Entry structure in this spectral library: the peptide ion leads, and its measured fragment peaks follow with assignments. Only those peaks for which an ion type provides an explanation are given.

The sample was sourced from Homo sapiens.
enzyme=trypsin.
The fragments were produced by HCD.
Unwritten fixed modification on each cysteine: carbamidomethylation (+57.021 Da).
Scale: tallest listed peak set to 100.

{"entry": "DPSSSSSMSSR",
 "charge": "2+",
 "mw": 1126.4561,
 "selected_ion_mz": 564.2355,
 "data": [[175.120,9,"y1"],[185.092,45,"a2"],[213.088,41,"b2"],[282.110,19,"b3-H2O"],[300.119,23,"b3"],[349.183,15,"y3"],[369.144,12,"b4-H2O"],[506.725,16,"y10^2"],[567.256,37,"y5"],[654.292,43,"y6"],[741.324,92,"y7"],[828.359,100,"y8"],[897.377,14,"y9-H2O"],[915.383,99,"y9"]]}
ID confidence: 0.99